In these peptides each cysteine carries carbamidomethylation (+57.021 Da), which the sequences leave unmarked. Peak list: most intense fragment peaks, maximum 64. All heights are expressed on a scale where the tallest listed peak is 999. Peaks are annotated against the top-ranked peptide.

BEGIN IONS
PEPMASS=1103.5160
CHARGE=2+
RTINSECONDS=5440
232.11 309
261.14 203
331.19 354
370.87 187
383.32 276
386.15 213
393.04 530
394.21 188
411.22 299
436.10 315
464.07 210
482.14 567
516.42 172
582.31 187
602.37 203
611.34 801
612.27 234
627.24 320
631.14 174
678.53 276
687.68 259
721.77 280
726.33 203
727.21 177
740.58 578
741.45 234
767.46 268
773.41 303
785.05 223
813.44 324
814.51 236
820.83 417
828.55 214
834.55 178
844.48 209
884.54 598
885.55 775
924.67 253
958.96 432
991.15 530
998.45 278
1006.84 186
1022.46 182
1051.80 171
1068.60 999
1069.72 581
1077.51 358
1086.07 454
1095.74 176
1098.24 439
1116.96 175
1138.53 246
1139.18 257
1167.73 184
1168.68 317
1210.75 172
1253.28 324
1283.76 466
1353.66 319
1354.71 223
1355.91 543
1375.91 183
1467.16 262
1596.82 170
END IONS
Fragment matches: y2 at 232.11 | y3 at 331.19 | a4 at 383.32 | b4 at 411.22 | b5-H2O at 464.07 | b5 at 482.14 | y5 at 582.31 | b6 at 611.34 | b6 isotope at 612.27 | y7 at 813.44 | y8 at 884.54 | b9 at 924.67 | b10-NH3 at 1022.46 | y10 at 1068.60 | y10 isotope at 1069.72 | b11 at 1138.53 | y11 at 1167.73 | y13 at 1353.66 | y13 isotope at 1354.71 | a16 at 1596.82
Peptide: [-17.0265]-QDPSAEEIADVAIACANHVGR (confidence 99%)
Formula: C91H144N28O34S | Mass error: +2.4 ppm | Bond coverage: 12 of 20 | Order not fixed by the main ion series: Q1-S4, E7-I8, A12-I13, C15-A16, N17-H18, G20-R21

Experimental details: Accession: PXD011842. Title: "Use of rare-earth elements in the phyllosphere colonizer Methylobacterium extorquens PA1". Sample source (organism): Methylorubrum extorquens PA1. The sample: strain: PA1; material: bacterial cells; setting: in planta (Arabidopsis thaliana phyllosphere). Digestion was done with trypsin. Acquisition details: instrument Orbitrap Fusion, fragmentation HCD. MS2 resolution: low (0.5 m/z tolerance).